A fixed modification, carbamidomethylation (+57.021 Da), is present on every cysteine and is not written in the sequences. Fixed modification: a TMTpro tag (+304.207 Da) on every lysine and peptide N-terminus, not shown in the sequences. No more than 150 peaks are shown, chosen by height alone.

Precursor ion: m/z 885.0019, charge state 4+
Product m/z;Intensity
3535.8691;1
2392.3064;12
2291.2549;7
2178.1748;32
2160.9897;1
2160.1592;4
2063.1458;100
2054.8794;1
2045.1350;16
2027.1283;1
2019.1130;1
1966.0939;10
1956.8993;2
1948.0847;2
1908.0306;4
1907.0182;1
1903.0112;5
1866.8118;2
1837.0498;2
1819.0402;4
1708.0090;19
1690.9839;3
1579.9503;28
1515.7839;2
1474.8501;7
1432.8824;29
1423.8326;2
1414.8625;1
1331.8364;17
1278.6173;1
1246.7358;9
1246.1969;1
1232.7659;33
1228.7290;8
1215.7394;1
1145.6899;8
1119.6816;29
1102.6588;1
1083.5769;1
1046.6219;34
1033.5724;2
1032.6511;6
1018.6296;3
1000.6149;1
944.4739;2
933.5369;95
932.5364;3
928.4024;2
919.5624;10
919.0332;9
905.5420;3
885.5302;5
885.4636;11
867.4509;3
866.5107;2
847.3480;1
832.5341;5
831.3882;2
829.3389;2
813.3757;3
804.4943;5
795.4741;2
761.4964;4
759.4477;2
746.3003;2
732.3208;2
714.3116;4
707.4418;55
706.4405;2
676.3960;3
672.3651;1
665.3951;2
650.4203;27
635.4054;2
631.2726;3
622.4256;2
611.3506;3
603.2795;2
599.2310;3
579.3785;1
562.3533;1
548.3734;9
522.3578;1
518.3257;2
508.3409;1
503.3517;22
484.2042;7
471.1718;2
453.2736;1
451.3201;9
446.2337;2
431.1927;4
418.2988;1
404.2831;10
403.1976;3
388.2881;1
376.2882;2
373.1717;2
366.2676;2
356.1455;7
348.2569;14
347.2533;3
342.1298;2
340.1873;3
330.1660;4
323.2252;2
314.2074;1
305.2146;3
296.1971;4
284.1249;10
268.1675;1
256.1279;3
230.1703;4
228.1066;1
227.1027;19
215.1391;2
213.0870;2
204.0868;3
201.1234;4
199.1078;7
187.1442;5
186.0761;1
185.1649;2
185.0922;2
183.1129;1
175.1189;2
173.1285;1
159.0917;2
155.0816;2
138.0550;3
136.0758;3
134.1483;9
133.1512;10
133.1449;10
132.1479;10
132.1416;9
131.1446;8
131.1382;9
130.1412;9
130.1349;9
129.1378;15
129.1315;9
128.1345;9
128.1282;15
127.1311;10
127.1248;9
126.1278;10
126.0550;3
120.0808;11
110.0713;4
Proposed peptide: VVFGPELVTLDPEEQFTVLSLSAGRPK
Estimated probability: 0.99
Mods: only the fixed ones; Theoretical neutral mass: 3535.9787 Da; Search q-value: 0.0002; Protein: Major vault protein (Mvp, Q62667); Location: 480-506; Precursor neutral mass: 3535.978 Da
Peak assignments:
120.0808: imm F
126.1278: tag reporter
127.1248: tag reporter
127.1311: tag reporter
128.1282: tag reporter
128.1345: tag reporter
129.1315: tag reporter
129.1378: tag reporter
130.1349: tag reporter
130.1412: tag reporter
131.1382: tag reporter
131.1446: tag reporter
132.1416: tag reporter
132.1479: tag reporter
133.1449: tag reporter
133.1512: tag reporter
134.1483: tag reporter
155.0816: internal GP
173.1285: internal VT-CO
183.1129: internal VT-H2O
185.0922: internal DP-CO
187.1442: internal TL-CO
199.1078: internal PE-CO
201.1234: internal VT
213.0870: internal DP
215.1391: internal TL
227.1027: internal PE
228.1066: internal PE 13C
284.1249: internal GPE
296.1971: internal LVT-H2O
305.2146: cleaved tag
314.2074: internal LVT
330.1660: internal TLD
340.1873: internal PEL
342.1298: internal DPE
356.1455: internal PEE
376.2882: a1
404.2831: b1
431.1927: internal FGPE
451.3201: y1
471.1718: internal DPEE
484.2042: internal PEEQ
503.3517: b2
548.3734: y2
622.4256: a3
631.2726: internal PEEQF
650.4203: b3
707.4418: b4
732.3208: internal PEEQFT
761.4964: y4
804.4943: b5
832.5341: y5
905.5420: a6
919.0332: y14²⁺
919.5624: y6
933.5369: b6
1018.6296: a7
1032.6511: y7
1046.6219: b7
1102.6588: y8-NH3
1119.6816: y8
1145.6899: b8
1215.7394: y9-NH3
1228.7290: b9-H2O
1232.7659: y9
1246.1969: y20²⁺
1246.7358: b9
1331.8364: y10
1414.8625: y11-H2O
1432.8824: y11
1474.8501: b11
1579.9503: y12
1690.9839: y13-NH3
1708.0090: y13
1819.0402: y14-H2O
1837.0498: y14
1948.0847: y15-H2O
1966.0939: y15
2045.1350: y16-H2O
2063.1458: y16
2160.1592: y17-H2O
2178.1748: y17
2291.2549: y18
2392.3064: y19

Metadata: Taxon: Rattus norvegicus. Experimental condition: material: hippocampus; time: young adult (8 weeks old at start); tmt mix: ethanol gavage and water gavage rats; fraction: 10. Enzymatic digestion was performed using trypsin. For these measurements the instrument was Q Exactive HF.